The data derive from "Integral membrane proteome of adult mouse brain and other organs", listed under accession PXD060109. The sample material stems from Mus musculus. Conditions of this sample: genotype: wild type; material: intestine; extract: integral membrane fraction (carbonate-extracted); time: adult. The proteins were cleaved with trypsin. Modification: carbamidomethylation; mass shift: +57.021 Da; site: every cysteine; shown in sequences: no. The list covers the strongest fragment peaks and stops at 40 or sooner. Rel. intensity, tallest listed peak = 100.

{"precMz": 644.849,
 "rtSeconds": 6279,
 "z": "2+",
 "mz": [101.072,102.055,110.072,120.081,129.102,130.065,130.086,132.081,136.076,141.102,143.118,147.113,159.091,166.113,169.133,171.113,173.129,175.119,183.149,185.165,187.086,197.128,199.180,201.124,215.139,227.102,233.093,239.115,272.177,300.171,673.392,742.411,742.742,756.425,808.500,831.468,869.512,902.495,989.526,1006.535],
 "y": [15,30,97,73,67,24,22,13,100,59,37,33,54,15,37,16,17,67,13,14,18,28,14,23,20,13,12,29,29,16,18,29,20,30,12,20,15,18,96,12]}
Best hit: LWSASEDLLVR (fairly high)
PTMs: none | Elemental formula: C58H93N15O18 | Explained intensity: 24% | Backbone bonds with an ion: 3 of 10 | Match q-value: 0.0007 | Protein match: Ras GTPase-activating-like protein IQGAP2 (Iqgap2, Q3UQ44) | Measured neutral mass: 1287.683 Da | Residues the ladder does not order: L1-W2, A4-V10
Peak assignments: 175.119 y1+ | 902.495 y8+ | 989.526 y9+ | 300.171 b2+ | 272.177 a2+ | 102.055 immonium E | 159.091 immonium W